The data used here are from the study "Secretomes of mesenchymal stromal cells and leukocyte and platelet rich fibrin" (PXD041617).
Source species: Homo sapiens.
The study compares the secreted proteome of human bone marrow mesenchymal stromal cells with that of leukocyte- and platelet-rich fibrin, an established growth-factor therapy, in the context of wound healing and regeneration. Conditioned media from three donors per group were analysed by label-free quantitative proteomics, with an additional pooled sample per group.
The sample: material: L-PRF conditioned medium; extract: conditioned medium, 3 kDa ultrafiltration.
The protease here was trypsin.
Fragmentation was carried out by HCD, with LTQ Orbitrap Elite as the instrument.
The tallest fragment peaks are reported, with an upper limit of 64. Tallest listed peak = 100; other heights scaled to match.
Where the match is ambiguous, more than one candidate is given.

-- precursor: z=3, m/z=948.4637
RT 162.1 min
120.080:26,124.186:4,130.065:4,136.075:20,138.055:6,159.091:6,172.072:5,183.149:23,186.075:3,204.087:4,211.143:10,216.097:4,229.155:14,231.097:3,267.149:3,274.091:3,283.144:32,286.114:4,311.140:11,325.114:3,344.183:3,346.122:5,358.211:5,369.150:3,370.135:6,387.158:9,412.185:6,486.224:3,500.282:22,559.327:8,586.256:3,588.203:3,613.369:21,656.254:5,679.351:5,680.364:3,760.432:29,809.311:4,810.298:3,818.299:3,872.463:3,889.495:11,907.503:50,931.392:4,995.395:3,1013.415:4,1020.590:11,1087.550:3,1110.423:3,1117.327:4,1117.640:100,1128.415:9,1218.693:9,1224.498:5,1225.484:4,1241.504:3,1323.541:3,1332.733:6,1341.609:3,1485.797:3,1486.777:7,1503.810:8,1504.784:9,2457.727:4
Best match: FYTEDGNWDLVGNNTPIFFIRDPI
Chance of being right: 99%
Modifications: none
Chemical formula: C133H187N31O39
Calculated mass: 2842.3602 Da
Backbone bonds with an ion: 17 of 23
Source protein: Catalase (CAT, P04040)
Taxon: Homo sapiens
Precursor neutral mass: 2842.369 Da
Specificity: one end was not made by the enzyme
Stretches of unproven order: F1-Y2, E4-D5, G6-W8, G12-N13, P23-I24
Peak identities:
120.080:26 immonium F,124.186:4 ?,130.065:4 ?,136.075:20 immonium Y,138.055:6 ?,159.091:6 immonium W,172.072:5 int GN,183.149:23 ?,186.075:3 ?,204.087:4 ?,211.143:10 y2-H2O,216.097:4 int NT,229.155:14 y2,231.097:3 int TE,267.149:3 ?,274.091:3 ?,283.144:32 a2,286.114:4 int GNN,311.140:11 b2,325.114:3 ?,344.183:3 y3,346.122:5 int TED,358.211:5 int PIF,369.150:3 ?,370.135:6 ?,387.158:9 ?,412.185:6 b3,486.224:3 ?,500.282:22 y4,559.327:8 y9++,586.256:3 ?,588.203:3 ?,613.369:21 y5,656.254:5 b5,679.351:5 ?,680.364:3 ?,760.432:29 y6,809.311:4 b7-H2O,810.298:3 b7-NH3,818.299:3 ?,872.463:3 ?,889.495:11 y7-H2O,907.503:50 y7,931.392:4 ?,995.395:3 b8-H2O,1013.415:4 b8,1020.590:11 y8,1087.550:3 ?,1110.423:3 b9-H2O,1117.327:4 ?,1117.640:100 y9,1128.415:9 b9,1218.693:9 y10,1224.498:5 b10-NH3,1225.484:4 ?,1241.504:3 b10,1323.541:3 b11-NH3,1332.733:6 y11,1341.609:3 ?,1485.797:3 y13-H2O,1486.777:7 y13-NH3,1503.810:8 y13,1504.784:9 ?,2457.727:4 ?